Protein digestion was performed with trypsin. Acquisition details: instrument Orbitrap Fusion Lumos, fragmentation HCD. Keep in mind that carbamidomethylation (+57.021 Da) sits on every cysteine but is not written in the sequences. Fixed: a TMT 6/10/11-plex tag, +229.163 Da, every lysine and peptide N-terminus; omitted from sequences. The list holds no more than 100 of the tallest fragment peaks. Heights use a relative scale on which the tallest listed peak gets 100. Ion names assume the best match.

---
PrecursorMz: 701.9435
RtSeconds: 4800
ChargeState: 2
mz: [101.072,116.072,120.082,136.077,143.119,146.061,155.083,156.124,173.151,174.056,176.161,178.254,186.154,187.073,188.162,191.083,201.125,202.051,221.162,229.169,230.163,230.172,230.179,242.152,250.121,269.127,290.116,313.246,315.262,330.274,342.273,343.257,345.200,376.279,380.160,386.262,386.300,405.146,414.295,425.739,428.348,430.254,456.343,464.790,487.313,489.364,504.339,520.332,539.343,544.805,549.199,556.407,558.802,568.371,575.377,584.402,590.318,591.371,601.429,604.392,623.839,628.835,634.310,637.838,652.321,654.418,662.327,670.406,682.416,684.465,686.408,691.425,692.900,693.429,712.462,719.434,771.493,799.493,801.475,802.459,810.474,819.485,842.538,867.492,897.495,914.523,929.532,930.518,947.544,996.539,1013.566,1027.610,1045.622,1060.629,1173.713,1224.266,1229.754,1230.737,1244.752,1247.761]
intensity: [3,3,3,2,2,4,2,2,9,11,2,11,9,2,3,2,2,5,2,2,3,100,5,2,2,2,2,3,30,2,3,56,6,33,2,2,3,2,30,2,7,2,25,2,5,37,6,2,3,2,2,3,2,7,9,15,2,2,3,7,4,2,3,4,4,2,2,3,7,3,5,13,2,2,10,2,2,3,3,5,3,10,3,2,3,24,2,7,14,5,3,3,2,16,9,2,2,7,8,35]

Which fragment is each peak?
y1 +K 376.279, y2 +L 489.364, y3 +D 604.392, y4 +S 691.425, y5 +Q 819.485, y6 +Q 947.544, y7 +I 1060.629, b1 +L 343.257, b2 +I 456.343, b3 +Q 584.402, b4 +Q 712.462, b5 +S 799.493, b6 +D 914.523, b7 +L 1027.610, y5-H2O 801.475, y5-NH3 802.459, y6-H2O 929.532, y6-NH3 930.518, b6-NH3 897.495, a1 315.262, a2 428.348, a3 556.407, a4 684.465, parent-NH3 2+ 693.429, internal-IQ 242.152, Q immonium 101.072, cleaved tag 230.172

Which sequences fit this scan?
1. LIQQSDLK [high]

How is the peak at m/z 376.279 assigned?
The annotation at m/z 376.279 is y1, which stands for the last residue (K), charge 1+.

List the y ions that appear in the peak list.
y1, y2, y3, y4, y5, y6 and y7.